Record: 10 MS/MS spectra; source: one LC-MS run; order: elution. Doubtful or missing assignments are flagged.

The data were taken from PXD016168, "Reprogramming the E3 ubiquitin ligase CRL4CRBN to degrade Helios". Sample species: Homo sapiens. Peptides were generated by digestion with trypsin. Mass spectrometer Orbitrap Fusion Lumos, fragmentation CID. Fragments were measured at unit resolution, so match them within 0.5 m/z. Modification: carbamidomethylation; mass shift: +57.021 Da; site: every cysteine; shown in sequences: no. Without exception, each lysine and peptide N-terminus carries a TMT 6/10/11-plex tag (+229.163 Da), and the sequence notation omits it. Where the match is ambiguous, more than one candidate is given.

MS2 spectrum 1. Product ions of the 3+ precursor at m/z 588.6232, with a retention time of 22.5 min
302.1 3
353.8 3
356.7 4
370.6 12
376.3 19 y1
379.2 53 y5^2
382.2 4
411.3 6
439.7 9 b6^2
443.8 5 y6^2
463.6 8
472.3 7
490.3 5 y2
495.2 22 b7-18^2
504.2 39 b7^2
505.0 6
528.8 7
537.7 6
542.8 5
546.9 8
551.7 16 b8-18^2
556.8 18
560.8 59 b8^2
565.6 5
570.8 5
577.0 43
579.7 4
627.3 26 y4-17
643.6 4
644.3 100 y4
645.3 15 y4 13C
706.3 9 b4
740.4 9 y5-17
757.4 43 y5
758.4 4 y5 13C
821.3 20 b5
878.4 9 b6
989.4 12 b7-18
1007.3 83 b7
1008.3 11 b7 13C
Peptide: EAM(ox)EDGEID(-h2o)GNK, probability 85%
Intensity explained: 78%
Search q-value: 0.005
Taxon: Homo sapiens
Observed mass: 1762.848 Da
Stretches of unproven order: E1-E4, D9-G10

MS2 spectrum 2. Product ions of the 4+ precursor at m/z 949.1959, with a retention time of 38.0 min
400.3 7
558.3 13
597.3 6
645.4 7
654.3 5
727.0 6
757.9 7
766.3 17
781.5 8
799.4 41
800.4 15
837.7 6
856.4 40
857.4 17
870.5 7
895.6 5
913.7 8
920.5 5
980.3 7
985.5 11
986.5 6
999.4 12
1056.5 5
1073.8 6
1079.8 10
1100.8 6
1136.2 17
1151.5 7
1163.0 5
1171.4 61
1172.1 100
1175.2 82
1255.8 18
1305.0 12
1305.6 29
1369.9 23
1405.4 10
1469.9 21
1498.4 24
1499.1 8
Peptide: no reliable match
Observed mass: 3792.754 Da

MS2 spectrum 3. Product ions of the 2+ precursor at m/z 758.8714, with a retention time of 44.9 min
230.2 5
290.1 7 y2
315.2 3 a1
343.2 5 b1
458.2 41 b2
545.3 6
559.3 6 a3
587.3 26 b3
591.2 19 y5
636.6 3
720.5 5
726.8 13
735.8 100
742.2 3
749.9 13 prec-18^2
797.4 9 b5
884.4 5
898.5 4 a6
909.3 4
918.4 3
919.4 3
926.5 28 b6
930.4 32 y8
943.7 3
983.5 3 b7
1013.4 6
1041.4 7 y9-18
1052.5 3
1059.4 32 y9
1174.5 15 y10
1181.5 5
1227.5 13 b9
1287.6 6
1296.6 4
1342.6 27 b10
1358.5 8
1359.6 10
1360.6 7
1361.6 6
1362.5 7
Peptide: IDEPLEGS(fo)EDR, probability 80%
Observed mass: 1515.728 Da

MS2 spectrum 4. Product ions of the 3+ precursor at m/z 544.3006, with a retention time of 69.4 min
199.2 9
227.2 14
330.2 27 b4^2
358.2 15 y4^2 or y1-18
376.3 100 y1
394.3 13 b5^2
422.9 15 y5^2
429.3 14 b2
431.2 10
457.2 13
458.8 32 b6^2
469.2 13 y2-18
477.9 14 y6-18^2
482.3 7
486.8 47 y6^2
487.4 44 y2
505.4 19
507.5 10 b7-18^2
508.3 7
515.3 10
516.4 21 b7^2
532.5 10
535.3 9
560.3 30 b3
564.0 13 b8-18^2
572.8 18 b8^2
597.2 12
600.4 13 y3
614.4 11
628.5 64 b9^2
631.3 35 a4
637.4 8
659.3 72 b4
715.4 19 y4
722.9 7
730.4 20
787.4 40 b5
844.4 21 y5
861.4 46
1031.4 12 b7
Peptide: AQMVQEDLE(-h2o)K, probability 90%
Intensity explained: 77%
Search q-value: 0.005
Taxon: Homo sapiens
Observed mass: 1629.880 Da
Stretches of unproven order: A1-Q2

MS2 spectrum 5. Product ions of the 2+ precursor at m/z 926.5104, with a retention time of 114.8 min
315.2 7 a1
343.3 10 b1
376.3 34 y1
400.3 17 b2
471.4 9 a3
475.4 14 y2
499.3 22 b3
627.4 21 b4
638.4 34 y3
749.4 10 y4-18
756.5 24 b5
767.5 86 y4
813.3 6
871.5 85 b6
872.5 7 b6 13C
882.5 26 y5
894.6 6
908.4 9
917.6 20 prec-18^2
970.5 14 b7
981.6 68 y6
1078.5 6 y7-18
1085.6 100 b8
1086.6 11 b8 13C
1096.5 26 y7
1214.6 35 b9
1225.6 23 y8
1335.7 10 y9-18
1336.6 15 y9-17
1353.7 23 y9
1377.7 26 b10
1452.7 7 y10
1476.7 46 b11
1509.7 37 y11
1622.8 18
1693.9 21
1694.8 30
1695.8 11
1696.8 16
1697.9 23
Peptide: LGVQEDVDEYVK, probability 99%
Intensity explained: 86%
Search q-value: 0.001
Taxon: Homo sapiens
Observed mass: 1851.006 Da
Stretches of unproven order: none

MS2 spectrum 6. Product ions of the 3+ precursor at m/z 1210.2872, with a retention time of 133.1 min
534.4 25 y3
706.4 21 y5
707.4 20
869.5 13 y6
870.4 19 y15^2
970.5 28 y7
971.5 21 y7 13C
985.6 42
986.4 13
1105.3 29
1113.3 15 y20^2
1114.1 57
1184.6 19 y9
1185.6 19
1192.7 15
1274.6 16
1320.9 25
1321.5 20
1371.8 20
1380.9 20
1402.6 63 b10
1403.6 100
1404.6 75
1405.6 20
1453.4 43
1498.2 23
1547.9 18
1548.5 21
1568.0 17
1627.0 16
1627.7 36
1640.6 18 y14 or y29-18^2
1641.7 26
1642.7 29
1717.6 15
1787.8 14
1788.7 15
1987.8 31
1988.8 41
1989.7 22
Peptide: VIETTEQDQEPSEATVGNGEVTLTYATGTK with an M+2 precursor, probability 70%; or VIETTEQDQ(deam)EPSEATVGNGEVTLTYATGTK with an M+1 precursor, probability 5%; or VIETTEQ(deam)DQEPSEATVGNGEVTLTYATGTK with an M+1 precursor, probability 5%; or VIETTEQDQEPSEATVGN(deam)GEVTLTYATGTK with an M+1 precursor, probability 5%
Taxon: Homo sapiens
Observed mass: 3627.840 Da (M+2 peak)

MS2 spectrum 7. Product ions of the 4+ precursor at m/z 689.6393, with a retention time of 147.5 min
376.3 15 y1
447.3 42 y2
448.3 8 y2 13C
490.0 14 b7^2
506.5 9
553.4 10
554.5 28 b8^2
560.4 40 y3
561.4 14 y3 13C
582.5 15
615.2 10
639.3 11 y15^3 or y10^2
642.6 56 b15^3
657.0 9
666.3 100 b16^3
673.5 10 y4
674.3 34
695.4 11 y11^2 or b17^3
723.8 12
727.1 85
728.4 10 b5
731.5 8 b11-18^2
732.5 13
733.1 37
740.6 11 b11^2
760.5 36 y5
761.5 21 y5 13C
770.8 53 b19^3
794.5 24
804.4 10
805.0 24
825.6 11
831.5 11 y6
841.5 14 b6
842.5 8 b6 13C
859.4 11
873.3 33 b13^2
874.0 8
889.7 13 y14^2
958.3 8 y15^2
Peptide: DGNVLLHEMQIQHPT(-h2o)ASLIAK, probability 85%
Intensity explained: 64%
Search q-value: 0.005
Taxon: Homo sapiens
Observed mass: 2754.528 Da
Stretches of unproven order: D1-L5, M9-I11, Q12-H13, P14-T15

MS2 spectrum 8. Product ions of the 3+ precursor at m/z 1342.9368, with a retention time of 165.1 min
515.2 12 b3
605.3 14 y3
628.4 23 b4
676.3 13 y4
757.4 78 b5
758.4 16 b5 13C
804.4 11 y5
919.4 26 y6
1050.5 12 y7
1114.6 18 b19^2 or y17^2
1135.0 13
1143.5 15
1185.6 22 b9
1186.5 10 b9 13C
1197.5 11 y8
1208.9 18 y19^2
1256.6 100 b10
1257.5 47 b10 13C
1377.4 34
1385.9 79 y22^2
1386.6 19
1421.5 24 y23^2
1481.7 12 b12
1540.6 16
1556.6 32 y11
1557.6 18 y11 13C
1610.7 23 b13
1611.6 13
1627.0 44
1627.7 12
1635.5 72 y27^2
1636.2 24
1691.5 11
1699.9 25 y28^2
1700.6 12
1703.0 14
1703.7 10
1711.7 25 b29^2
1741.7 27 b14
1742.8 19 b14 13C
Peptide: EGVIEPDTDAPQEMGDENAEITEEM(ox)MDQANDK with an M+1 precursor, probability 85%; or EGVIEPDTDAPQEM(ox)GDENAEITEEMMDQANDK with an M+1 precursor, probability 5%; or EGVIEPDTDAPQEMGDENAEITEEMM(ox)DQANDK with an M+1 precursor, probability 5%
Intensity explained: 77%
Taxon: Homo sapiens
Observed mass: 4025.789 Da (M+1 peak)
Stretches of unproven order: E1-V3, P6-D9, P11-Q12, G15-I21, T22-E24, N30-K32

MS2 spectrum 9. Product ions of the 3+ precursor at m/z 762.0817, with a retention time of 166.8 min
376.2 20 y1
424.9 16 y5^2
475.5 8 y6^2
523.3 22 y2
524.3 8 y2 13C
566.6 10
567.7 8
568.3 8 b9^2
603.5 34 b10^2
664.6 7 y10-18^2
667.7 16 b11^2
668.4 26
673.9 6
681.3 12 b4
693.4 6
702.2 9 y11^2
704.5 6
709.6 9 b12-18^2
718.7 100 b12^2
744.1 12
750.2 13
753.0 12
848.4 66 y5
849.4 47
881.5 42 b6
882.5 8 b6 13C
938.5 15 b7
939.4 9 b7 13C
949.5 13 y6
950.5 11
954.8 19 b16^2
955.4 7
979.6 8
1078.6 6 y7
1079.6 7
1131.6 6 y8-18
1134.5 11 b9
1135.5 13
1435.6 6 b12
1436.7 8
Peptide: NSSYSLGPVAETPDLFK with an M+1 precursor, probability 98%
Intensity explained: 70%
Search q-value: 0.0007
Taxon: Homo sapiens
Observed mass: 2283.223 Da (M+1 peak)
Stretches of unproven order: N1-Y4, S5-L6, P8-V9, P13-L15

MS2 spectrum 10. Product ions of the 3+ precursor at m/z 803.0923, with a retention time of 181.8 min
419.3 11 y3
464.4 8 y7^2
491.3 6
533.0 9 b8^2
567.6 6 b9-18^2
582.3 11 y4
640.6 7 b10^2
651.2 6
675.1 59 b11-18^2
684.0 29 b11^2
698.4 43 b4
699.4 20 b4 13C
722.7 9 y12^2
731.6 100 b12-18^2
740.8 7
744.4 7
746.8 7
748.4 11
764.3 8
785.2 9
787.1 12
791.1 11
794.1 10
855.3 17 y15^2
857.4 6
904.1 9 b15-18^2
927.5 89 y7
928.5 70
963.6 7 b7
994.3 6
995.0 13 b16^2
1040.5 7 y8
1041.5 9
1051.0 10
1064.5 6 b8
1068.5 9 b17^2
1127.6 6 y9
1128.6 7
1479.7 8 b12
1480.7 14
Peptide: EEPLPPATSQSIPTFYFPR with an M+1 precursor, probability 85%
Intensity explained: 69%
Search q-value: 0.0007
Taxon: Homo sapiens
Observed mass: 2406.255 Da (M+1 peak)
Stretches of unproven order: E1-L4, P5-A7, S9-Q10, P13-F15, P18-R19